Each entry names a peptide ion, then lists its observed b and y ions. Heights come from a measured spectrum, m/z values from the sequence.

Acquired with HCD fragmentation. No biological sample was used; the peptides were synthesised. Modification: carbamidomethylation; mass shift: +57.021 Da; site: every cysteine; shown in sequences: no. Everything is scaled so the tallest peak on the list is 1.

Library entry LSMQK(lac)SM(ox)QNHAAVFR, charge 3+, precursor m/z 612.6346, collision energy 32
175.119,"0.878" "y1";201.123,"0.542" "b2";322.187,"0.254" "y2";350.698,"0.014" "y6++";374.189,"0.076" "b6++";407.720,"0.047" "y7++";421.256,"0.128" "y3";460.222,"0.153" "b4";
471.749,"0.016" "y8++";492.293,"0.221" "y4";511.736,"0.018" "b8++";545.267,"0.079" "y9++";563.330,"0.724" "y5";588.783,"0.647" "y10++";637.287,"0.005" "b10++";688.841,"0.256" "y11++";
700.389,"0.203" "y6";752.870,"0.258" "y12++";814.432,"0.206" "y7";818.390,"0.312" "y13++";831.392,"0.038" "b14++";861.906,"0.203" "y14++";894.406,"1.000" "b7";942.490,"0.141" "y8";
1022.465,"0.028" "b8";1089.526,"0.017" "y9";1176.558,"0.149" "y10";1376.674,"0.033" "y11"

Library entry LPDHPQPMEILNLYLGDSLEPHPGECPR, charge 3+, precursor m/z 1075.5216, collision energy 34
175.119,"0.337" "y1";211.144,"0.085" "b2";272.172,"0.498" "y2";432.202,"0.099" "y3";463.230,"0.187" "b4";523.242,"0.103" "b9++";579.784,"0.150" "b10++";688.341,"0.084" "b6";
693.348,"0.249" "b12++";715.319,"1.000" "y6";749.890,"0.073" "b13++";949.431,"0.745" "y8";1045.477,"0.218" "b9";1078.474,"0.100" "y9";1158.561,"0.172" "b10";1191.557,"0.081" "y10";
1271.645,"0.087" "b11";1278.590,"0.086" "y11";1385.688,"0.147" "b12";1450.638,"0.233" "y13";1563.722,"0.153" "y14"

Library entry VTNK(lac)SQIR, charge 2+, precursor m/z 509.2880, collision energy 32
175.119,"0.310" "y1";201.123,"0.363" "b2";252.150,"0.001" "y4++";258.145,"0.004" "b4++";288.203,"0.114" "y2";315.166,"0.150" "b3";352.208,"0.069" "y5++";409.230,"0.166" "y6++";
416.262,"0.180" "y3";459.754,"0.221" "y7++";503.294,"0.719" "y4";515.282,"0.064" "b4";602.314,"0.017" "b5";703.410,"0.416" "y5";730.373,"0.007" "b6";817.453,"1.000" "y6";
843.457,"0.010" "b7";918.500,"0.408" "y7"

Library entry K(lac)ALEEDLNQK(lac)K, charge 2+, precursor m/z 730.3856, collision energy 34
147.113,"0.500" "y1";272.160,"1.000" "b2";347.229,"0.443" "y2";385.245,"0.820" "b3";436.224,"0.030" "b7++";475.287,"0.113" "y3";514.287,"0.169" "b4";589.330,"0.345" "y4";
630.328,"0.049" "y10++";643.330,"0.135" "b5";702.414,"0.240" "y5";758.357,"0.168" "b6";817.441,"0.323" "y6";871.441,"0.077" "b7";946.484,"0.463" "y7";985.484,"0.077" "b8";
1075.527,"0.524" "y8";1113.542,"0.077" "b9";1188.611,"0.883" "y9";1259.648,"0.976" "y10"

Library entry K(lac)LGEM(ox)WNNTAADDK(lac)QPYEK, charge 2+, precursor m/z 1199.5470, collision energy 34
147.113,"0.069" "y1";276.155,"0.171" "y2";314.207,"0.109" "b2";371.229,"0.161" "b3";439.219,"0.123" "y3";500.271,"0.065" "b4";536.271,"1.000" "y4";647.307,"0.214" "b5";
864.446,"0.128" "y6";979.473,"0.067" "y7";1094.500,"0.112" "y8";1165.537,"0.087" "y9";1236.574,"0.099" "y10";1337.622,"0.113" "y11";1451.665,"0.065" "y12";1565.708,"0.051" "y13"

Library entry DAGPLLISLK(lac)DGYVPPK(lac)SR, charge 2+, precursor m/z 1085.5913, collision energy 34
175.119,"0.063" "y1";244.093,"0.012" "b3";262.151,"0.043" "y2";341.146,"0.034" "b4";454.230,"0.088" "b5";462.267,"0.010" "y3";559.320,"0.053" "y4";567.314,"0.085" "b6";
656.373,"1.000" "y5";680.398,"0.052" "b7";755.441,"0.094" "y6";767.430,"0.020" "b8";880.514,"0.008" "b9";918.504,"0.031" "y7";975.526,"0.255" "y8";1090.553,"0.153" "y9";
1290.669,"0.167" "y10";1403.753,"0.076" "y11";1490.785,"0.337" "y12";1603.869,"0.130" "y13";1716.953,"0.029" "y14"

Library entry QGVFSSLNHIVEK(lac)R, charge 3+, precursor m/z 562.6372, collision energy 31
175.119,"0.384" "y1";186.087,"0.349" "b2";285.156,"0.348" "b3";358.719,"0.012" "y5++";375.235,"0.509" "y2";427.248,"0.346" "y6++";432.224,"0.124" "b4";484.270,"0.277" "y7++";
504.278,"0.281" "y3";540.812,"0.166" "y8++";584.328,"0.534" "y9++";603.346,"1.000" "y4";627.844,"0.832" "y10++";656.338,"0.025" "b12++";701.378,"0.748" "y11++";716.430,"0.556" "y5";
750.912,"0.144" "y12++";756.396,"0.005" "b13++";779.423,"0.179" "y13++";853.489,"0.287" "y6";967.532,"0.221" "y7";970.474,"0.008" "b9";1080.616,"0.022" "y8";1167.648,"0.031" "y9";
1254.680,"0.008" "y10";1401.749,"0.005" "y11"

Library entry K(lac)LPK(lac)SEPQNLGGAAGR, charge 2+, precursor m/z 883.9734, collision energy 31
175.119,"0.099" "y1";232.140,"0.088" "y2";303.178,"0.045" "y3";314.207,"0.234" "b2";374.215,"0.036" "y4";411.260,"0.053" "b3";431.236,"0.045" "y5";470.752,"0.004" "y10++";
488.258,"0.190" "y6";535.273,"0.013" "y11++";601.342,"0.078" "y7";611.376,"0.031" "b4";678.847,"0.006" "y13++";698.408,"0.004" "b5";715.385,"0.049" "y8";727.373,"1.000" "y14++";
783.915,"0.064" "y15++";796.918,"0.002" "b15++";827.451,"0.013" "b6";843.443,"0.061" "y9";924.504,"0.004" "b7";940.496,"0.748" "y10";1069.538,"0.136" "y11";1156.571,"0.461" "y12";
1279.689,"0.008" "b10";1356.687,"0.035" "y13";1453.739,"0.493" "y14";1535.806,"0.002" "b14";1566.823,"0.004" "y15"

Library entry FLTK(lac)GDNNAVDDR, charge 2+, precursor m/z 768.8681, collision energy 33
175.119,"0.210" "y1";261.160,"0.219" "b2";290.146,"0.338" "y2";362.207,"0.042" "b3";405.173,"0.174" "y3";504.241,"0.093" "y4";575.278,"0.092" "y5";588.268,"0.073" "y10++";
638.792,"0.037" "y11++";689.321,"0.078" "y6";695.334,"0.012" "y12++";803.364,"0.222" "y7";918.391,"0.136" "y8";962.458,"0.007" "b8";975.413,"1.000" "y9";1175.529,"0.305" "y10";
1276.576,"0.383" "y11"

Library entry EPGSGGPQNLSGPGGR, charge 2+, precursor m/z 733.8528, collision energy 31
175.119,"1.000" "y1";227.103,"0.084" "b2";232.140,"0.076" "y2";284.124,"0.008" "b3";289.162,"0.339" "y3";371.156,"0.087" "b4";386.215,"0.365" "y4";443.230,"0.338" "y9++";
443.236,"0.338" "y5";485.199,"0.010" "b6";491.757,"0.046" "y10++";520.268,"0.113" "y11++";530.268,"0.865" "y6";548.778,"0.008" "y12++";592.294,"0.012" "y13++";620.805,"0.037" "y14++";
643.352,"0.393" "y7";757.395,"0.162" "y8";824.353,"0.010" "b9";885.454,"0.041" "y9";982.506,"0.145" "y10";1039.528,"0.151" "y11";1096.549,"0.183" "y12";1183.581,"0.075" "y13";
1240.603,"0.096" "y14"